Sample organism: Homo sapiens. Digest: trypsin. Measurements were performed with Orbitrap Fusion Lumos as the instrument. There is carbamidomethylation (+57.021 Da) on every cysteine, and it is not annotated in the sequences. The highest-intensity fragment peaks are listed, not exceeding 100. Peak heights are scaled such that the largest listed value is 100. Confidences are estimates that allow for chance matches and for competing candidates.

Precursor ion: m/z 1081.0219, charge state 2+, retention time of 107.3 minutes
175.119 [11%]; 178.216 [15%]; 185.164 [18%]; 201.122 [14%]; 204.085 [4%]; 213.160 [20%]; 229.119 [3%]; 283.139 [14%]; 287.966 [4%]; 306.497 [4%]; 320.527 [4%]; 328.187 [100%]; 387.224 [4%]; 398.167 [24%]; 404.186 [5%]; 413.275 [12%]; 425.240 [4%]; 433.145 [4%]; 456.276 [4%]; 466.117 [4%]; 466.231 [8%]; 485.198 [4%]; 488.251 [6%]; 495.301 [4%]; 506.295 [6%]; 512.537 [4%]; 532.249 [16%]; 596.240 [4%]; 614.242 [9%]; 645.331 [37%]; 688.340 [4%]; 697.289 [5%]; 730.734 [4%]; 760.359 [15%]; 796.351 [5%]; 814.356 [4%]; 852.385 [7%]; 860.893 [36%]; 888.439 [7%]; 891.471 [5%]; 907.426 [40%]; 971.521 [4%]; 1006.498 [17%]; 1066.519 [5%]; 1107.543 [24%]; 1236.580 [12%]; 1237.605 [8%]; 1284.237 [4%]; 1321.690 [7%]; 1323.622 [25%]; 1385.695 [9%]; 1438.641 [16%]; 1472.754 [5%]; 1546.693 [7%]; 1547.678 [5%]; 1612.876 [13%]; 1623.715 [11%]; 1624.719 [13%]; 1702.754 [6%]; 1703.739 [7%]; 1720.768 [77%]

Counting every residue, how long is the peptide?
Residues: 19.

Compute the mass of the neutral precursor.
Result 2160.029 Da; calc: (m/z − 1.00728) × 2.

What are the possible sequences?
VLDIPGQDSETVFDIQNDR 99%

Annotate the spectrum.
y1 = 175.119 | a2 = 185.164 | int. TV = 201.122 | b2 = 213.160 | int. LD = 229.119 | int. PGQ = 283.139 | b3 = 328.187 | int. PGQD = 398.167 | y3 = 404.186 | int. PGQDS = 485.198 | y4 = 532.249 | int. PGQDSE = 614.242 | y5 = 645.331 | y6 = 760.359 | y15-NH3++ = 852.385 | y15++ = 860.893 | y7 = 907.426 | y8 = 1006.498 | y9 = 1107.543 | y10 = 1236.580 | b12-NH3 = 1237.605 | y11 = 1323.622 | y12 = 1438.641 | y14 = 1623.715 | y14 isotope = 1624.719 | y15-H2O = 1702.754 | y15-NH3 = 1703.739 | y15 = 1720.768

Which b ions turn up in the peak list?
b2 and b3.